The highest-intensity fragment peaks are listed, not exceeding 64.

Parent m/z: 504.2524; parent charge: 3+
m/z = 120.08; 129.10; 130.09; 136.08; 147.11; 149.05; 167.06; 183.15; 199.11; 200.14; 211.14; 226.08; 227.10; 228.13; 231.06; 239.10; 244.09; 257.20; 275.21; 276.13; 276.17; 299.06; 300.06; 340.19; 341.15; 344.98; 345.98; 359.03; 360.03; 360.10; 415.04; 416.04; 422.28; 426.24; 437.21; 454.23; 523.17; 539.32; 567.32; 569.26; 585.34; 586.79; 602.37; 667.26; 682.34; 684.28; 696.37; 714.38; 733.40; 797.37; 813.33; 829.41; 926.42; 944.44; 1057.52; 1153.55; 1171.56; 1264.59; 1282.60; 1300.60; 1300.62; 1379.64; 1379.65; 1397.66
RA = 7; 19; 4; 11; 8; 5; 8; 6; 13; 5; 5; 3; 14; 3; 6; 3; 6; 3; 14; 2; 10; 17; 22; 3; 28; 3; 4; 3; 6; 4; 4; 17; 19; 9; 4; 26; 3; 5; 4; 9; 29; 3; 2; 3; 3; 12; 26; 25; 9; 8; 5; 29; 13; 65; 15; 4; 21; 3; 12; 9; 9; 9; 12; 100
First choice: LPENLN(deam)DEYFKK
Certainty: high
Close rivals: none found
Modified residues: deamidation on N6
Formula: C69H103N15O23
Calculated monoisotopic mass: 1509.7351 Da
Bond coverage: 11 of 11
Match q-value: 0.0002
Taxon: Trichoplusia ni
Measured neutral mass: 1509.735 Da
Residues whose order the peaks leave open: none
Fragment annotation: 1397.66 y11, 944.44 y7, 585.34 y4, 829.41 y6, 341.15 internal PEN, 696.37 y5-H2O, 454.23 b4, 714.38 y5, 1171.56 y9, 129.10 y1-H2O, 422.28 y3, 1057.52 y8, 227.10 internal PE, 275.21 y2, 199.11 internal PE-CO, 1282.60 y10-H2O, 1379.65 y11-H2O, 684.28 internal PENLN(deam)D, 136.08 immonium Y, 276.17 internal FK, 1300.60 y10, 426.24 a4, 569.26 internal PENLN(deam), 797.37 b7, 147.11 y1, 120.08 immonium F, 244.09 internal EN, 183.15 a2, 231.06 internal N(deam)D, 539.32 a5, 200.14 internal NL-CO, 211.14 b2, 130.09 y1-NH3, 437.21 b4-NH3, 567.32 b5, 1153.55 y9-H2O, 360.10 internal N(deam)DE, 682.34 b6, 226.08 internal EN-H2O, 228.13 internal NL, 523.17 internal N(deam)DEY, 340.19 b3, 257.20 y2-H2O

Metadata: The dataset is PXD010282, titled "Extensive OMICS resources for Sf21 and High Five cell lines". Species listed for the study: Spodoptera frugiperda and Trichoplusia ni. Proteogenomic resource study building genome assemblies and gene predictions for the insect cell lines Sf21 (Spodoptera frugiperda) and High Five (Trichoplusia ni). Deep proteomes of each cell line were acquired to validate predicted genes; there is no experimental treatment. Experimental condition: strain: High Five; material: cells; extract: tryptic peptides, high pH reversed-phase prefractionated; method: MaxQuant Andromeda peak list, HCD FTMS. The proteins had been digested by trypsin. Fragment m/z values are singly charged equivalents where a charge could be assigned, and as recorded otherwise.